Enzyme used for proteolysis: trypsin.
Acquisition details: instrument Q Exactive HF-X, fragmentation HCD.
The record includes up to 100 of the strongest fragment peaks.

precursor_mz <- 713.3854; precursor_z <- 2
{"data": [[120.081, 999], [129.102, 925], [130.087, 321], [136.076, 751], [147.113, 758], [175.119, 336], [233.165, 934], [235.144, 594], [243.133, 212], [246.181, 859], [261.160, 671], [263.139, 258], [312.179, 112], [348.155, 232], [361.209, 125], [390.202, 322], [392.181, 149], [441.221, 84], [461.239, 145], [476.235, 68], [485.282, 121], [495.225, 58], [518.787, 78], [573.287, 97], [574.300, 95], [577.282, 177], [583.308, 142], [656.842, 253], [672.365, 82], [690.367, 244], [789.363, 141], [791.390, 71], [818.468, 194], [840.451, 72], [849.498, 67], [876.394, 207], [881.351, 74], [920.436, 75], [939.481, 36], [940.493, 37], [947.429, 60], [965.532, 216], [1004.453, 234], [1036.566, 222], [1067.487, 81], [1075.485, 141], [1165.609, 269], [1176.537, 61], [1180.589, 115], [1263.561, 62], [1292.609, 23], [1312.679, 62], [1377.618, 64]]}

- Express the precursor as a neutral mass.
  M = (m/z − 1.00728) × 2 = 1424.756 Da.

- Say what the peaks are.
  120.08 [Imm-F] | 233.17 [a2] | 129.10 [y1-H2O] | 246.18 [y2] | 147.11 [y1] | 261.16 [b2] | 390.20 [b3] | 130.09 [y1-NH3] | 1165.61 [y10] | 656.84 [y11²⁺] | 690.37 [y6] | 348.16 [internal FEA] | 1036.57 [y9] | 965.53 [y8] | 818.47 [y7] | 577.28 [y5] | 461.24 [b4] | 583.31 [y10²⁺] | 361.21 [y3] | 1180.59 [b10] | 574.30 [y10-H2O²⁺] | 518.79 [y9²⁺] | 476.24 [y4] | 1312.68 [y11] | 495.23 [internal FEAF]

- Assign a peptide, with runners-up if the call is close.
  IFEAFKLTDDVK (99%)

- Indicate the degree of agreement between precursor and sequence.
  The m/z calculates to 713.3848, so the error is +0.8 ppm.